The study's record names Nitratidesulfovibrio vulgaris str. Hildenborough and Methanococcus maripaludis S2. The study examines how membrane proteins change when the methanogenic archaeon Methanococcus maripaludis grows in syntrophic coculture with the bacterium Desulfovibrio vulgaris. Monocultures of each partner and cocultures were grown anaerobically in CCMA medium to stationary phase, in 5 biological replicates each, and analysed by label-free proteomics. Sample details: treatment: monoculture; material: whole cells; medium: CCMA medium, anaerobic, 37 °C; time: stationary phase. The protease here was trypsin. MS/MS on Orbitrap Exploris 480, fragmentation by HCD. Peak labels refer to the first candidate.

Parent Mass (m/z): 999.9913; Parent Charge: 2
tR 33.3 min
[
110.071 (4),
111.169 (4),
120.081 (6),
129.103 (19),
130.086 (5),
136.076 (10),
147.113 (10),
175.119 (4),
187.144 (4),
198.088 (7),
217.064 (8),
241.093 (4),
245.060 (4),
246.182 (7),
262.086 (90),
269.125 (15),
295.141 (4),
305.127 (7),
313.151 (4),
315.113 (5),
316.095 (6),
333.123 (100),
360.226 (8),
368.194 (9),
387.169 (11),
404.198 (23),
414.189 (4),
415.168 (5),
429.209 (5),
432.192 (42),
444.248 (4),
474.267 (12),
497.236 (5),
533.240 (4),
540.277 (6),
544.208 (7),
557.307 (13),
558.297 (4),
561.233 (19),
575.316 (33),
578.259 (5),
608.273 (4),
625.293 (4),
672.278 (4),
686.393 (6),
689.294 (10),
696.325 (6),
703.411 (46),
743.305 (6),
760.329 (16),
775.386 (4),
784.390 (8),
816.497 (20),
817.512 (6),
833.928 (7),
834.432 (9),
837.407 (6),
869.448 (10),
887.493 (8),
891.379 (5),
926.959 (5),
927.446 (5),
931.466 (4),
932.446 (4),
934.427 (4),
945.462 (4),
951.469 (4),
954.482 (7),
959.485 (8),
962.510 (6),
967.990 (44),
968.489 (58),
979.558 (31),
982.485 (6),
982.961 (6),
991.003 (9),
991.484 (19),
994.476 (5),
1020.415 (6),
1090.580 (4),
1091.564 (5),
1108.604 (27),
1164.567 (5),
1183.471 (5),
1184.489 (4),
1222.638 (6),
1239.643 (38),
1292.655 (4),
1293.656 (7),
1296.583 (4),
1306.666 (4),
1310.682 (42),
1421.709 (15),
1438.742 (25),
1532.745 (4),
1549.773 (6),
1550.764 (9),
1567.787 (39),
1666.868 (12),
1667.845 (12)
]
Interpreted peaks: y1 +K 147.113, y2 +V 246.182, y3 +N 360.226, y4 +N 474.267, y5 +T 575.316, y6 +K 703.411, y7 +I 816.497, y8 +Y 979.558, y9 +E 1108.604, y10 +M 1239.643, y11 +A 1310.682, y12 +Q 1438.742, y13 +E 1567.787, y13 2+ 784.390, y14 2+ +V 833.928, y15 2+ +A 869.448, b2 +M(+15.99)N 262.086, b3 +A 333.123, b4 +V 432.192, b5 +E 561.233, b6 +Q 689.294, b7 +A 760.329, b8 +M 891.379, b9 +E 1020.415, b10 +Y 1183.471, y1-H2O 129.103, y1-NH3 130.086, y5-H2O 557.307, y11-NH3 1293.656, y12-NH3 1421.709, y13-H2O 1549.773, y13-NH3 1550.764, y13-H2O 2+ 775.386, b2-CH4SO 198.088, b2-NH3 245.060, b3-CH4SO 269.125, b3-H2O 315.113, b3-NH3 316.095, b4-CH4SO 368.194, b4-NH3 415.168, b5-CH4SO 497.236, b5-NH3 544.208, b6-CH4SO 625.293, b7-NH3 743.305, a3 305.127, a4 404.198, a5 533.240, precursor-CH4SO 2+ 967.990, internal TNNV 429.209, Imm-Y 136.076, y14 2+ M+1 834.432, precursor-CH4SO 2+ M+1 968.489
Candidate sequences:
1. M(+15.99)NAVEQAMEYIKTNNVK (prob. 99%)
PTMs: oxidation on M1
Elemental formula: C84H139N23O29S2
Cleavages seen: 15 of 16
Protein: Glutamine synthetase (glnA, O59648)
Protein positions: 1-17
Measured neutral mass: 1997.968 Da